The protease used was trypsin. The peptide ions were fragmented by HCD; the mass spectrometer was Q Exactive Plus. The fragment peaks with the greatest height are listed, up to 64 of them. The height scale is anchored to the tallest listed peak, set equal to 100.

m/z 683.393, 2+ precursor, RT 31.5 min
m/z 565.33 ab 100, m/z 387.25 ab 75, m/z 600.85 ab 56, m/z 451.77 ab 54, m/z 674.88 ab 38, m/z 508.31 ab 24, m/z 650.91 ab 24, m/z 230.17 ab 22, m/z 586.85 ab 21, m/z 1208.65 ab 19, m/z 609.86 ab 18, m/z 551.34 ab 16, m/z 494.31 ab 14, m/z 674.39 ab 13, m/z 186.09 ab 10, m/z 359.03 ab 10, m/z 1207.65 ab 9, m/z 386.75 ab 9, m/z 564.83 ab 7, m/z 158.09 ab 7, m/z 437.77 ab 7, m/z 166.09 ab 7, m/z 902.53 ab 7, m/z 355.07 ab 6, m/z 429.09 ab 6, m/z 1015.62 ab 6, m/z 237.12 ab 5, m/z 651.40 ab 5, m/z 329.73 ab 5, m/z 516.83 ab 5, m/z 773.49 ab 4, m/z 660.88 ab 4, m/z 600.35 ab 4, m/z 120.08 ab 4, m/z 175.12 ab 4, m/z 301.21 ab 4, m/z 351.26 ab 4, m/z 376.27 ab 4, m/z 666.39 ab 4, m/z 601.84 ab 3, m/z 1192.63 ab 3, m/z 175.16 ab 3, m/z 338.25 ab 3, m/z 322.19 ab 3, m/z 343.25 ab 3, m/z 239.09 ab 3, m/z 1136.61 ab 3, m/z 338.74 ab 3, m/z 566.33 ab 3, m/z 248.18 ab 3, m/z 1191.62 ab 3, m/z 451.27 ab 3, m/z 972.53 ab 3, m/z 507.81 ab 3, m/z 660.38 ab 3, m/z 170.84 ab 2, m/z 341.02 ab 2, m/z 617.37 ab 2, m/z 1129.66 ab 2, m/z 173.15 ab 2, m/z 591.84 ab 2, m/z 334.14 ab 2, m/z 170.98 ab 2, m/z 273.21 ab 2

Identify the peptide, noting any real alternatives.
1) [+229.1629]-AK[+229.1629]DEINAF - almost certain, 99%

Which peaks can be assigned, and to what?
{"immonium F": 120.08, "internal-NA-CO": 158.09, "y1": 166.09, "internal-NA": 186.09, "tag ion": 230.17, "y2": 237.12, "a1": 273.21, "b1": 301.21, "y3-NH3": 334.14, "b4++": 451.77, "b5++": 508.31, "b6++": 565.33, "b7-H2O++": 591.84, "b7++": 600.85, "precursor-H2O++": 674.39, "precursor-NH3++": 674.88, "b3": 773.49, "b4": 902.53, "b5": 1015.62, "b6": 1129.66}

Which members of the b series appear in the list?
b1, b3, b4, b5, b6 and b7.

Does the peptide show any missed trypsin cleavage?
1, C-terminal to K2.